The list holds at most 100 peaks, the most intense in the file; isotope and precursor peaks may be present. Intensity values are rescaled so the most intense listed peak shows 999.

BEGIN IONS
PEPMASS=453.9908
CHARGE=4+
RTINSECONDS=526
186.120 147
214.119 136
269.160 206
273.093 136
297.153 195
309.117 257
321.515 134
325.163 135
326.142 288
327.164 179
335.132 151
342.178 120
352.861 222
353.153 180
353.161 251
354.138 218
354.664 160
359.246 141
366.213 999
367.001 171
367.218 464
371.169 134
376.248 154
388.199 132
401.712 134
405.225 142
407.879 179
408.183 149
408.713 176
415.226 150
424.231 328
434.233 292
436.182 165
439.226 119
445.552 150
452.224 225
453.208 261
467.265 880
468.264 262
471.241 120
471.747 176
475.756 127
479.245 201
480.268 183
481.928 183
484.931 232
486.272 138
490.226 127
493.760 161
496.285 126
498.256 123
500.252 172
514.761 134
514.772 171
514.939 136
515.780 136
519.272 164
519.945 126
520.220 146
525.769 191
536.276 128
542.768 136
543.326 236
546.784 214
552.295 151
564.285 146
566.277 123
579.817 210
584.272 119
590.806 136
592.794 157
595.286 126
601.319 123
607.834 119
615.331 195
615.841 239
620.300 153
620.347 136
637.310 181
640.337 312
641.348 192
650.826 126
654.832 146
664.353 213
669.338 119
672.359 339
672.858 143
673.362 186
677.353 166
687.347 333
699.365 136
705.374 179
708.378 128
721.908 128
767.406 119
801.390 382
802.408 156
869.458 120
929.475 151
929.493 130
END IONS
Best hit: QGANVNAKTKNGYTPLH
How sure: almost certain
Elemental formula: C78H125N25O25
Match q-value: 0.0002
Taxon: Mus musculus
Order taken from the database: Q1-N4, K8-T9, G12-Y13, L16-H17
Fragment annotation:
  269.160 y2
  366.213 y3
  467.265 y4
  687.347 y6
  801.390 y7
  929.475 y8
  579.817 y10(2+)
  615.331 y11(2+)
  672.359 y12(2+)
  371.169 b4
  584.272 b6
  669.338 y6-H2O
  353.153 b4-H2O
  354.138 b4-NH3
  452.224 b5-H2O
  566.277 b6-H2O
  637.310 b7-H2O
  342.178 GANV internal
  415.226 NAKT internal
  436.182 NGYT internal
  367.218 y3 iso1
  468.264 y4 iso1
  672.858 y12(2+) iso1
  673.362 y12(2+) iso2

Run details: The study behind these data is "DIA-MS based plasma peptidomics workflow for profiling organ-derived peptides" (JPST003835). The sample originates from Mus musculus. Conditions of this sample: material: cerebellum; extract: endogenous peptide extract. No protease was added before measurement. Instrument = timsTOF HT.